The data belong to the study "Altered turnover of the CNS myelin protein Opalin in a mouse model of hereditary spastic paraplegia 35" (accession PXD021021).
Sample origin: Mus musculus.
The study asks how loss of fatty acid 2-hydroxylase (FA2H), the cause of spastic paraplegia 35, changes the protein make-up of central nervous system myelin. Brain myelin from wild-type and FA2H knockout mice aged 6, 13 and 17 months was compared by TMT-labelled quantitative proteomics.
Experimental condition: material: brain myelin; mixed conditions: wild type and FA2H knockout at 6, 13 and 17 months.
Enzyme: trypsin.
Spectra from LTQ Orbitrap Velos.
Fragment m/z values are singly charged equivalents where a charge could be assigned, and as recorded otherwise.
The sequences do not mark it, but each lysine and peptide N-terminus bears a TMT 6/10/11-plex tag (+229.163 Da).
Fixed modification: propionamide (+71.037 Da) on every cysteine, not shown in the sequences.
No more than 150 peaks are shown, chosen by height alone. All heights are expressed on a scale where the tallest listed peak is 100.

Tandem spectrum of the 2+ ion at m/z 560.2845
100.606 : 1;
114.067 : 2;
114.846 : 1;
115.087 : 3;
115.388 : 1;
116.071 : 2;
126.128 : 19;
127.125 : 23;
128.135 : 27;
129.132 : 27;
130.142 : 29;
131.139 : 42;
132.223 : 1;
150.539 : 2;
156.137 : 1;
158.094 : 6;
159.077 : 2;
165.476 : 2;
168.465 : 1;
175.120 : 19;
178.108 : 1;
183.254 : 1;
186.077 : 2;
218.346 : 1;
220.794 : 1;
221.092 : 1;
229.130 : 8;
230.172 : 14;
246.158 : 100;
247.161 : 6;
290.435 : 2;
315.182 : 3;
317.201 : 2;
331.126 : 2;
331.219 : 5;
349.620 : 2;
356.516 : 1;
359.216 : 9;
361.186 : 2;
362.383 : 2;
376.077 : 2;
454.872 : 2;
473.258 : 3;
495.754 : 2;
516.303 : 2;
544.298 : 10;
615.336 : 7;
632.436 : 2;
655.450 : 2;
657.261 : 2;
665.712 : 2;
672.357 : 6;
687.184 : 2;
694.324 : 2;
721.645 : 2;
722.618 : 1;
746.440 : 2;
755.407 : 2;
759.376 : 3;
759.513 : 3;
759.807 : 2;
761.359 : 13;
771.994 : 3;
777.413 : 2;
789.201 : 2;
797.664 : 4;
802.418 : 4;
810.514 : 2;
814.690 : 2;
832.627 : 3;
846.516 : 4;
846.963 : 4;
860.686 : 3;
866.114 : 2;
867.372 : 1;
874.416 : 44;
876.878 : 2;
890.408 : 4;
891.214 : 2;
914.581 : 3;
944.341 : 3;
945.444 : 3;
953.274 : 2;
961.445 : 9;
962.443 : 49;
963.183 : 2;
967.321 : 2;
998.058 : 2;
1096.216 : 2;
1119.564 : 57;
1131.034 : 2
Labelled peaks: 175.120 = y1; 246.158 = y2; 361.186 = y3; 761.359 = y9; 359.216 = b1; 473.258 = b3; 544.298 = b4; 615.336 = b5; 672.357 = b6; 874.416 = b8; 945.444 = b9; 158.094 = y1-NH3; 229.130 = y2-NH3; 331.219 = a1; 516.303 = a4; 1119.564 = precursor; 331.126 = internal AGSN(+0.98); 230.172 = whole tag; 126.128 = reporter; 127.125 = reporter; 128.135 = reporter; 129.132 = reporter; 130.142 = reporter; 131.139 = reporter; 247.161 = y2 iso1
Putative peptide: EGGAAGSN(+0.98)AR (very strong)
PTMs: deamidation on N8; Formula: C41[13C]4H75N14[15N]O18; Error: +2.3 ppm; Explained intensity: 72%; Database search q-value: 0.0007; Protein: WAS/WASL-interacting protein family member 3 (Wipf3, P0C7L0); Taxon: Mus musculus; Observed mass: 1118.554 Da; Residues whose order the peaks leave open: none